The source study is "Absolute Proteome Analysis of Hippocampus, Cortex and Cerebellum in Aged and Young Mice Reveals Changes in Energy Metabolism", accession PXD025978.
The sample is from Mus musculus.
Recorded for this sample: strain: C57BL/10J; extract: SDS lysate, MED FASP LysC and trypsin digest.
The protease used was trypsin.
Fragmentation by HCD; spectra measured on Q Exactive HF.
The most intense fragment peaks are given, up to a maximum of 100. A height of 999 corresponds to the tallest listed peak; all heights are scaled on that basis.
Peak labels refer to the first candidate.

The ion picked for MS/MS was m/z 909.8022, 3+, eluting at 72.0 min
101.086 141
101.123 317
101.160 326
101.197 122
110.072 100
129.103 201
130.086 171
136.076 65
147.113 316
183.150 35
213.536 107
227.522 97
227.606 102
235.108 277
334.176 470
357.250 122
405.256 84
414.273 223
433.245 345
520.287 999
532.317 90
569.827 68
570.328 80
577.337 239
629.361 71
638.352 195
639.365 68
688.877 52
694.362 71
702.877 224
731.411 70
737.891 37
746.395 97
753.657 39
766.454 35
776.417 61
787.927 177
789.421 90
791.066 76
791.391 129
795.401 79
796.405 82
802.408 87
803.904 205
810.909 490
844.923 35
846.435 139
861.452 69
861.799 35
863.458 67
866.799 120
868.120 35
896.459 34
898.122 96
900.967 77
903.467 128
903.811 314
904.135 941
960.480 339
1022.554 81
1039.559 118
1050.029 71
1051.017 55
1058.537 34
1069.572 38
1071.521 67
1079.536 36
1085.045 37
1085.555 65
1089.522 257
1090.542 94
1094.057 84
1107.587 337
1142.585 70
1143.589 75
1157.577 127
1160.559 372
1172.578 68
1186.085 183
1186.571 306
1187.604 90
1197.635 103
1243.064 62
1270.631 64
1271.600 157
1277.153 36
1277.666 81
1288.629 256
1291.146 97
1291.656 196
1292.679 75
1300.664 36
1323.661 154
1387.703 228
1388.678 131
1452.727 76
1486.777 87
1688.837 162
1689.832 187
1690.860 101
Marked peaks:
520.287: b10++
904.135: precursor-NH3+++
810.909: b15++
1107.587: y10
147.113: y1
903.811: precursor-H2O+++
235.108: internal-FS
1387.703: b13-NH3
702.877: b13++
414.273: y4
129.103: y1-H2O
1291.656: b24++ M+1
638.352: b12++
1689.832: y15 M+1
1186.085: b22++
130.086: y1-NH3
1688.837: y15
1323.661: y12
846.435: y8-NH3
1157.577: b21++
357.250: y3
1039.559: b10
110.072: imm(H)
746.395: b14++
1291.146: b24++
1090.542: y10-NH3
802.408: b15-NH3++
1022.554: b10-NH3
570.328: b11++ M+1
1452.727: y13
694.362: b13-NH3++
1050.029: b19++
629.361: y6
569.827: b11++
863.458: y8
776.417: y7
844.923: y15++
1058.537: y20++
Proposed sequence: EGRIRGAALDVHESEPFSFSQGPLK 99%
Formula: C120H187N35O38
Theoretical neutral mass: 2726.3776 Da
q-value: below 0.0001
Source protein: C-terminal-binding protein 1 (Ctbp1, O88712)
Precursor neutral mass: 2726.385 Da
Order not fixed by the main ion series: E1-R5, G6-D10, P16-F17, S20-Q21, P23-L24